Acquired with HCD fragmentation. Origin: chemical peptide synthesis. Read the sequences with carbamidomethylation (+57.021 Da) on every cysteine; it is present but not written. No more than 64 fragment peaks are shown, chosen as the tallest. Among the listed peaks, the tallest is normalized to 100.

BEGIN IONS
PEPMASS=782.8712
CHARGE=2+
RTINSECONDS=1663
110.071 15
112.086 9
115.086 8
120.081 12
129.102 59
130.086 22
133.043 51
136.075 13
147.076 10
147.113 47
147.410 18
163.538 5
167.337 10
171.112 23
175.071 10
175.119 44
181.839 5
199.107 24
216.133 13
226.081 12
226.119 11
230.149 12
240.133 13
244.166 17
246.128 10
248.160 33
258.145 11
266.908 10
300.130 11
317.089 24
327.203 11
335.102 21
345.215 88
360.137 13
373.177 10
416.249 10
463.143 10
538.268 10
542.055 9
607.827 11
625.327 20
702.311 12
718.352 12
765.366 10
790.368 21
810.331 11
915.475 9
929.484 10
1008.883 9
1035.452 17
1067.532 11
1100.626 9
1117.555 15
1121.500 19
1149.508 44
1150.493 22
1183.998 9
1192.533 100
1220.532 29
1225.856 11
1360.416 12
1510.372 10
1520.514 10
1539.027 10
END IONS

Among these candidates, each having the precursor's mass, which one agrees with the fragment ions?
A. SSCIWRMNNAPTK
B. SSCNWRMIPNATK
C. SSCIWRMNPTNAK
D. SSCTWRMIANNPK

Candidate A: SSCIWRMNNAPTK. Matching b and y ions: 11 for A, 5 for B, 6 for C and 4 for D.

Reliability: very high, 99%
Ion assignments: a10 at 1192.53 | y3 at 345.22 | y1-18 at 129.10 | imm. C(cam) at 133.04 | y1 at 147.11 | b9 at 1149.51 | y2 at 248.16 | b10 at 1220.53 | b3-18 at 317.09 | y1-17 at 130.09 | b6 at 790.37 | b3 at 335.10 | a9 at 1121.50 | b8 at 1035.45 | y9 at 1117.56 | int. MNN at 360.14 | y2-18 at 230.15 | int. NNA at 300.13 | y3-18 at 327.20 | y4 at 416.25 | a2 at 147.08 | b2 at 175.07 | imm. R-17 at 112.09